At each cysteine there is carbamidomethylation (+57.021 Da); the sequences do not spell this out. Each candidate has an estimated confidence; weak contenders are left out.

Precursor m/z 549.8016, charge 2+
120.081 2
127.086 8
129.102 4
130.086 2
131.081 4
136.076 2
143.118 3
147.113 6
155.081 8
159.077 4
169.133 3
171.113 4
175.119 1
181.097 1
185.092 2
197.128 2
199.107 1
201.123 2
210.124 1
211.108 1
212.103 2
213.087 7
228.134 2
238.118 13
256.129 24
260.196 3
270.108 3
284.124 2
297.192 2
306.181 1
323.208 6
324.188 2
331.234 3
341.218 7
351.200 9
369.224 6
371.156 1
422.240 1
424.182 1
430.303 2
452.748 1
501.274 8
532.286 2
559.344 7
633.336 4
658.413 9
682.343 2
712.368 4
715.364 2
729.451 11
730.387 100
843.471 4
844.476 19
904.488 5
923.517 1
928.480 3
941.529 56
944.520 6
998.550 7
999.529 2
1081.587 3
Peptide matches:
* GPTLPTYPPR	very strong
Mods: none
Calculated monoisotopic mass: 1097.5869 Da
Mass error: +1.5 ppm
Backbone bonds with an ion: 6 of 9
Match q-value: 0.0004
Precursor neutral mass: 1097.589 Da
Order taken from the database: G1-P2, L4-P5
Assigned peaks:
175.119  y1
369.224  y3
532.286  y4
633.336  y5
843.471  y7
422.240  y7 2+
944.520  y8
155.081  b2
256.129  b3
238.118  b3-H2O
351.200  b4-H2O
712.368  b7-H2O
127.086  a2
228.134  a3
171.113  internal PT-CO
181.097  internal PT-H2O
199.107  internal PT
136.076  imm(Y)

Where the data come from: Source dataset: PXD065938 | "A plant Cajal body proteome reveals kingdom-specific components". The sample analysed here came from Nicotiana benthamiana. Protease used: trypsin. Processing: isotope clusters collapsed and converted to charge 1; other peaks left as measured.